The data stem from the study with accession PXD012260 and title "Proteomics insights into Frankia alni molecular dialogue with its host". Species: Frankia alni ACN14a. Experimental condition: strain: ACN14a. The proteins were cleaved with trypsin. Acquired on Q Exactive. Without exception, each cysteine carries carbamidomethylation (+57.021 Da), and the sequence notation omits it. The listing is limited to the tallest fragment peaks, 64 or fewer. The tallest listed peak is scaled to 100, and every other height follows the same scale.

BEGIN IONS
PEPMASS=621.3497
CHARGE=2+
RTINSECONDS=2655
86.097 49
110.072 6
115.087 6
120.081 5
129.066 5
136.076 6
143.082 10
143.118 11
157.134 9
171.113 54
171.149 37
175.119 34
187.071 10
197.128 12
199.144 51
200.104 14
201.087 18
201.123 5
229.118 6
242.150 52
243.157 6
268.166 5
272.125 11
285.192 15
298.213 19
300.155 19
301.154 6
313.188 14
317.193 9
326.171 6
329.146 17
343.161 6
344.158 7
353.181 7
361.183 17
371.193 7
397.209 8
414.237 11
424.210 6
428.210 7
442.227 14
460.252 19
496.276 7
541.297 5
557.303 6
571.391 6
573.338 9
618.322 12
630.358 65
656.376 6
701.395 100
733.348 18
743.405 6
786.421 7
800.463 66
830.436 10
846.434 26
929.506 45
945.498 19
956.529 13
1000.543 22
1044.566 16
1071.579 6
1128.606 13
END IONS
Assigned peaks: 175.119 = y1 | 361.183 = y3 | 460.252 = y4 | 573.338 = y5 | 630.358 = y6 | 701.395 = y7 | 800.463 = y8 | 929.506 = y9 | 1000.543 = y10 | 1071.579 = y11 | 1128.606 = y12 | 171.113 = b2 | 242.150 = b3 | 313.188 = b4 | 442.227 = b5 | 541.297 = b6 | 344.158 = y3-NH3 | 143.118 = a2 | 285.192 = a4 | 414.237 = a5 | 115.087 = internal AA-CO | 129.066 = internal GA | 143.082 = internal AA | 187.071 = internal GE | 200.104 = internal GAA | 201.087 = internal AE | 201.123 = internal EV-CO | 229.118 = internal EV | 272.125 = internal AAE | 300.155 = internal AEV | 329.146 = internal GAAE | 371.193 = internal AAEV | 86.097 = imm. L/I
Candidates:
* LGAAEVAGIVGER, probability 0.90
Elemental formula: C53H92N16O18; Calculated monoisotopic mass: 1240.6776 Da; Precursor mass error: +5.9 ppm; Explained intensity: 68%; Cleavages seen: 11 of 12; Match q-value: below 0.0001; Organism: Frankia alni; Precursor neutral mass: 1240.685 Da